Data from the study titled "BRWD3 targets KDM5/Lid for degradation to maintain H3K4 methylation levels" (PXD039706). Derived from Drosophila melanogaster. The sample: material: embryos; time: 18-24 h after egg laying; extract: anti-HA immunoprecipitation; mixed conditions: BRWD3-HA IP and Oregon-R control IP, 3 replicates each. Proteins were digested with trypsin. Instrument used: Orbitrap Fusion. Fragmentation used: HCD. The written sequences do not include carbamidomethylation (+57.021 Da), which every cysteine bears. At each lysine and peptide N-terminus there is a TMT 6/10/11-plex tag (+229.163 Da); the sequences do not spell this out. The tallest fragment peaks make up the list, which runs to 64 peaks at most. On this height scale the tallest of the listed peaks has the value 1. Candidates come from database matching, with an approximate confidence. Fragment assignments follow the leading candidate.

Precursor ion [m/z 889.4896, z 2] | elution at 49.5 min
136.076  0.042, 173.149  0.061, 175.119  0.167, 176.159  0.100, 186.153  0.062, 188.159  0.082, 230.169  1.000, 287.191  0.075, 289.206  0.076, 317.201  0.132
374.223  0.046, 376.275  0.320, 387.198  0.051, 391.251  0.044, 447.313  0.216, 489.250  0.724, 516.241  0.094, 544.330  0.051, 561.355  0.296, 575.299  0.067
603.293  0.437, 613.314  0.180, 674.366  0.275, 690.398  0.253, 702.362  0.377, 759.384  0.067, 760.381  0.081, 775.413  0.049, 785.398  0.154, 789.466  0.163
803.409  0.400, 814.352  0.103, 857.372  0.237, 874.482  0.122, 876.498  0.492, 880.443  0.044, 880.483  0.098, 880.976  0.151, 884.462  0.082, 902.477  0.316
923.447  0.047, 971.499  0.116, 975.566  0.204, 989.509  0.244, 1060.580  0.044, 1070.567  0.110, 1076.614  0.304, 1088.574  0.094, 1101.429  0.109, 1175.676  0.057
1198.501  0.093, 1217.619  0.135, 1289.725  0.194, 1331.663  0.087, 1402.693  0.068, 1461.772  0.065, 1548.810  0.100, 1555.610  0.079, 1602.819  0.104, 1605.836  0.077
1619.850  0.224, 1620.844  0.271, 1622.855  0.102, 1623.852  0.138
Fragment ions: y1 +K (376.275) | y2 +A (447.313) | y3 +N (561.355) | y4 +E (690.398) | y5 +V (789.466) | y6 +S (876.498) | y7 +V (975.566) | y8 +T (1076.614) | y9 +V (1175.676) | y10 +N (1289.725) | y12 +GD (1461.772) | b1 +S (317.201) | b2 +G (374.223) | b3 +D (489.250) | b4 +N (603.293) | b5 +V (702.362) | b6 +T (803.409) | b7 +V (902.477) | b8 +S (989.509) | b9 +V (1088.574) | b10 +E (1217.619) | b11 +N (1331.663) | b12 +A (1402.693) | y3-NH3 (544.330) | b6-H2O (785.398) | b7-H2O (884.462) | b8-H2O (971.499) | b9-H2O (1070.567) | a1 (289.206) | a4 (575.299) | a5 (674.366) | a6 (775.413) | a7 (874.482) | a9 (1060.580) | precursor-H2O++ (880.483) | precursor-NH3++ (880.976) | intact tag (230.169)
Best hit: SGDNVTVSVENAK (99%)
Error: +1.3 ppm; Matched intensity: 74%; Backbone bonds with an ion: 12 of 12; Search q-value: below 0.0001; Protein match: Dihydrolipoyl dehydrogenase (Dld, Q9VVL7); Precursor neutral mass: 1776.965 Da; Order not fixed by the main ion series: none